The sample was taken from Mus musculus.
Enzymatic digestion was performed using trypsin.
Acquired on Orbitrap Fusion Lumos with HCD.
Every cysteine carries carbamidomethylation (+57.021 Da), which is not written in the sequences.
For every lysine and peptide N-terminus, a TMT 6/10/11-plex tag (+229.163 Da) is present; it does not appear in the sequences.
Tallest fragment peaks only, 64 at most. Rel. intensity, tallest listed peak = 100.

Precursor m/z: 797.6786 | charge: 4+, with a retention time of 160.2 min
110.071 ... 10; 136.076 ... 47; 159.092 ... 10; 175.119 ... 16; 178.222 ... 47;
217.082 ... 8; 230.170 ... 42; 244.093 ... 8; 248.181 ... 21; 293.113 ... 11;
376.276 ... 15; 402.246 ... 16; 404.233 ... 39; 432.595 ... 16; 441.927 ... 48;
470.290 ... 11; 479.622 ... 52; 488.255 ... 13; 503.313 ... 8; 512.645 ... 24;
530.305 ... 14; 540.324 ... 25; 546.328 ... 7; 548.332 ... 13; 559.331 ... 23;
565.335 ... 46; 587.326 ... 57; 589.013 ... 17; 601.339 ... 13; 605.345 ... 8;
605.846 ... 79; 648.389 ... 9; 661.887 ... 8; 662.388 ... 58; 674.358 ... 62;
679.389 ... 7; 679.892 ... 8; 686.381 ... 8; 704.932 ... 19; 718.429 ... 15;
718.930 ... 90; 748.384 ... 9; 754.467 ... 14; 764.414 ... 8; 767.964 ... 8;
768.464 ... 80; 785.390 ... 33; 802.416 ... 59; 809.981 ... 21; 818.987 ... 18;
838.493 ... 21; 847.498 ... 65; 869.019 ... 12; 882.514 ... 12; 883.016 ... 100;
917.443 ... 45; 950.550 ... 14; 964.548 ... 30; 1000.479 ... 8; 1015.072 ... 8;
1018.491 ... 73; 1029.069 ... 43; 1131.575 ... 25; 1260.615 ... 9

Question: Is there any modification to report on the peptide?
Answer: No reportable modification.

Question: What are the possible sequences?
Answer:
1. EEIHKDLLVTGAYEITDQSGGAGGLR: firm

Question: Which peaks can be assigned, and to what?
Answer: y1+ at 175.119, y4+ at 402.246, y6+ at 530.305, y7+ at 587.326, y8+ at 674.358, y9+ at 802.416, y10+ at 917.443, y11+ at 1018.491, y12+ at 1131.575, y13+ at 1260.615, b2+ at 488.255, b3+ at 601.339, b5++ at 548.332, b6++ at 605.846, b6+++ at 404.233, b7++ at 662.388, b7+++ at 441.927, b8++ at 718.930, b8+++ at 479.622, b9++ at 768.464, b9+++ at 512.645, b10++ at 818.987, b10+++ at 546.328, b11++ at 847.498, b11+++ at 565.335, b12++ at 883.016, b12+++ at 589.013, b13++ at 964.548, b14++ at 1029.069, b14+++ at 686.381, y9-NH3+ at 785.390, y11-H2O+ at 1000.479, b10-H2O++ at 809.981, b11-H2O++ at 838.493, TD internal at 217.082, DQ internal at 244.093, YE internal at 293.113, Imm-H at 110.071, Imm-Y at 136.076, cleaved tag at 230.170

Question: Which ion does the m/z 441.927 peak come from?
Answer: The signal at m/z 441.927 corresponds to b7+++, namely the first 7 residues (EEIHKDL), charge 3+.

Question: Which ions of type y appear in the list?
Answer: y1, y4, y6, y7, y8, y9, y10, y11, y12 and y13.